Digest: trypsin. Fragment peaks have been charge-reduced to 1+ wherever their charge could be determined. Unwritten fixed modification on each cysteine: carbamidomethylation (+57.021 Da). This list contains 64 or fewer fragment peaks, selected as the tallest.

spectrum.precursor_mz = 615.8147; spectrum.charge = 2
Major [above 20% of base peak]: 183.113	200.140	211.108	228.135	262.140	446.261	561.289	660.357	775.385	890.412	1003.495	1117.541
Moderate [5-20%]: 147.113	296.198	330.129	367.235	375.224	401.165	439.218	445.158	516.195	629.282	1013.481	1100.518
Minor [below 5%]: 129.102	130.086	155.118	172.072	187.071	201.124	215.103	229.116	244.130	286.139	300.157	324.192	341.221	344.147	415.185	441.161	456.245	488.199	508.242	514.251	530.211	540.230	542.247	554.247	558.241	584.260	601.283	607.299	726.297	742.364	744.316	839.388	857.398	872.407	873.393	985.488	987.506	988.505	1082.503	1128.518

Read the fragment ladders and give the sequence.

Charge 2+ and m/z 615.8147 put the neutral mass of the precursor at 1229.615 Da.

The y ladder begins at 19.018 (water plus a proton) and is read from the C-terminus:
y1 147.113: +128.095 = K
y2 262.140: +115.027 = D
y3 375.224: +113.084 = L/I
y4 446.261: +71.037 = A
y5 561.289: +115.028 = D
y6 660.357: +99.068 = V
y7 775.385: +115.028 = D
y8 890.412: +115.027 = D
y9 1003.495: +113.083 = L/I
y10 1117.541: +114.046 = N
Delta (MH+ - last y): 113.08 = L/I

b series (read from the N-terminus; start 1.007, a proton):
b2 228.135: +227.128 = a gap that may be A + R, or L/I + N, or Q + V (this step gives no order)
b3 341.221: +113.086 = L/I
b4 456.245: +115.024 = D

This spectrum was matched to LNLDDVDALDK, which has a computed mass of 1229.614 Da. The mass differences alone cannot distinguish L from I.

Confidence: 99%
Interpreted peaks: 129.102 = y1-H2O; 130.086 = y1-NH3; 147.113 = y1; 187.071 = internal DA; 200.140 = a2; 211.108 = b2-NH3; 215.103 = internal DV; 228.135 = b2; 244.130 = y2-H2O; 262.140 = y2; 286.139 = internal VDA; 300.157 = internal DAL; 324.192 = b3-NH3; 330.129 = internal DDV; 341.221 = b3; 344.147 = internal LDD; 375.224 = y3; 401.165 = internal DVDA; 415.185 = internal DALD; 439.218 = b4-NH3; 445.158 = internal DDVD; 446.261 = y4; 456.245 = b4; 554.247 = b5-NH3; 561.289 = y5; 607.299 = parent-NH3++; 660.357 = y6; 775.385 = y7; 872.407 = y8-H2O; 873.393 = y8-NH3; 890.412 = y8; 985.488 = y9-H2O; 1003.495 = y9; 1100.518 = y10-NH3; 1117.541 = y10